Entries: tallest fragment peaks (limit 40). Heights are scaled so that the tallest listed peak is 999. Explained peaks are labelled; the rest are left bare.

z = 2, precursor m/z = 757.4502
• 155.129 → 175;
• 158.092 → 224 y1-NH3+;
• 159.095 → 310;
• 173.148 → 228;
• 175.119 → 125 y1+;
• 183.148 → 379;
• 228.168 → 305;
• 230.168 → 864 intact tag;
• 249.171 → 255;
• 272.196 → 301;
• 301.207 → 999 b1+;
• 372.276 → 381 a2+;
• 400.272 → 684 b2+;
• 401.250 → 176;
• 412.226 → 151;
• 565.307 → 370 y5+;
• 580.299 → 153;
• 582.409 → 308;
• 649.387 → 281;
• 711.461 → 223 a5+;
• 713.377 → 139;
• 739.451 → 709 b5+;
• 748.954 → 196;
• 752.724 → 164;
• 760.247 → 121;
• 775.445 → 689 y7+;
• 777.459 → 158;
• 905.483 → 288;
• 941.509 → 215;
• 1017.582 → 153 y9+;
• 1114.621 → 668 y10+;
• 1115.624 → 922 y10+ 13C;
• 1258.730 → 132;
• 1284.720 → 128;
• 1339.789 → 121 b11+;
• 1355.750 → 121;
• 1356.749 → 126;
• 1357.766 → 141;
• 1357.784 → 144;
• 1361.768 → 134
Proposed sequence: (tmt)-AVPIEPLYGAVR
Est. probability: 0.99
Monoisotopic mass: 1512.8867 Da
Explained intensity: 58%
Cleavages seen: 6 of 11
Order taken from the database: I4-E5, P6-L7, Y8-V11

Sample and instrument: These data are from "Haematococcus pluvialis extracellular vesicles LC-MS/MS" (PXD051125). EVs isolated from culture medium; proteins extracted with an exosome protein kit, reduced with DTT, alkylated with iodoacetamide, trypsin digested, C18 desalted, TMT labelled, HPLC fractionated, LC-MS/MS, MaxQuant. Conditions of this sample: organism: Haematococcus pluvialis; material: extracellular vesicles from culture medium; treatment: high light (350 µmol/m2/s) and sodium acetate (45 mM) stress; extract: exosome protein extraction kit, tryptic peptides; method: TMT labelling, HPLC fractionation, LC-MS/MS. Digestion of the proteins employed trypsin.